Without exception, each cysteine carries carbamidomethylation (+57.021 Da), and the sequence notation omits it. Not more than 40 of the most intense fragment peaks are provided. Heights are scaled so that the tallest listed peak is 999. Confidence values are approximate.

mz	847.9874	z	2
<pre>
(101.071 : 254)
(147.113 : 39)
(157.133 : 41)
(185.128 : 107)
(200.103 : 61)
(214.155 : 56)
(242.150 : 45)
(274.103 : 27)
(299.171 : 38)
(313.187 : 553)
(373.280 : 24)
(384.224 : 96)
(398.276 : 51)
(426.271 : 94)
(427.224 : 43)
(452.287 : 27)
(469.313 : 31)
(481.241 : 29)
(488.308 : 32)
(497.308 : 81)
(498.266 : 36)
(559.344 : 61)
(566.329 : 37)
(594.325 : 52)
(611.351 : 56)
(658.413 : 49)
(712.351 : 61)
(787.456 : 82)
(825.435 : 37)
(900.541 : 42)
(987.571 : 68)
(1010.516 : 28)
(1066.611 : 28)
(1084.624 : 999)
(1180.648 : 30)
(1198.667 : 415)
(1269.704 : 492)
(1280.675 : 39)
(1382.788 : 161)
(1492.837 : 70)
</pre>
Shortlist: {"LAQIANPSIEVADLIK": 0.99}
Share of listed intensity explained: 92%
Bonds covered: 13 of 15
Matched peaks:
147.113: y1+
373.280: y3+
488.308: y4+
559.344: y5+
658.413: y6+
787.456: y7+
900.541: y8+
987.571: y9+
1084.624: y10+
1198.667: y11+
1269.704: y12+
1382.788: y13+
185.128: b2+
313.187: b3+
426.271: b4+
497.308: b5+
611.351: b6+
1066.611: y10-H2O+
1180.648: y11-H2O+
1492.837: y14-H2O+
594.325: b6-NH3+
157.133: a2+
398.276: a4+
469.313: a5+
200.103: AQ internal
214.155: QI-CO internal
242.150: QI internal
299.171: IAN internal
384.224: AQIA internal
101.071: immonium Q

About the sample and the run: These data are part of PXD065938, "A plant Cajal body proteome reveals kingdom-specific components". Sample source (organism): Nicotiana benthamiana. Formaldehyde-fixed leaves; FANS then FAPS of CoilinA-GFP particles, ultracentrifugation; or TurboID biotin labelling with streptavidin enrichment. SDS-PAGE in-gel digestion, C18 StageTips; nanoLC-MS/MS on Exploris 480 (top20 HCD) or Q Exactive HF (top7). Protease used: trypsin. Where isotope peaks gave a fragment's charge, it was converted to its singly charged m/z.